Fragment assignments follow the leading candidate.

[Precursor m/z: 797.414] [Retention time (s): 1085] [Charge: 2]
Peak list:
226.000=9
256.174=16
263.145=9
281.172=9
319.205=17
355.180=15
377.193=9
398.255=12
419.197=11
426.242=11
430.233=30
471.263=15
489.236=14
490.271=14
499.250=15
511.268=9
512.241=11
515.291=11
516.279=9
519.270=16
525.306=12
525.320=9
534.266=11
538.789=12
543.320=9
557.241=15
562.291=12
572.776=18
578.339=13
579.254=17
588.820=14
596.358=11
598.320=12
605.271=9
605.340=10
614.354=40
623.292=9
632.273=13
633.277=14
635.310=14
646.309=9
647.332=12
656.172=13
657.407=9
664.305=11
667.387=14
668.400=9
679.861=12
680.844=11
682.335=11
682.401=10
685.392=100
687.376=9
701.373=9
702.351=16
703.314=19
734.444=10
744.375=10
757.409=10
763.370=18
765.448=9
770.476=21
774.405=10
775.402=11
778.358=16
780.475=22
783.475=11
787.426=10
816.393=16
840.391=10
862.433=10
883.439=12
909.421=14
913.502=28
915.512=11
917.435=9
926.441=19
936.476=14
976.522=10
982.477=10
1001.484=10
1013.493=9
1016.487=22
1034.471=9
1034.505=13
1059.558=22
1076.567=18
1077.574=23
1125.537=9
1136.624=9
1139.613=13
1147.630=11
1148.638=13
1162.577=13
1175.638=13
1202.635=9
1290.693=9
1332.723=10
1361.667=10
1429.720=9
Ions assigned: 543.32 -> b5+, 614.35 -> b6+, 685.39 -> b7+, 913.50 -> b9+, 1076.57 -> b10+, 1175.64 -> b11+, 1361.67 -> y13-H2O+, 525.31 -> b5-H2O+, 667.39 -> b7-H2O+, 430.23 -> internal TTVQ, 1077.57 -> b10+ isotope
Possible peptides:
1) ITTVQAAIDYVNSAQ [very likely]
Theoretical neutral mass: 1592.8046 Da; Share of listed intensity explained: 21%; Measured neutral mass: 1592.813 Da; Order not fixed by the main ion series: I1-Q5, I8-D9, N12-Q15

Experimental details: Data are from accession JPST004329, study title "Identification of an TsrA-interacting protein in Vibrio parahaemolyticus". Sample conditions: organism: Vibrio parahaemolyticus; strain: RIMD2210633. Digest: trypsin.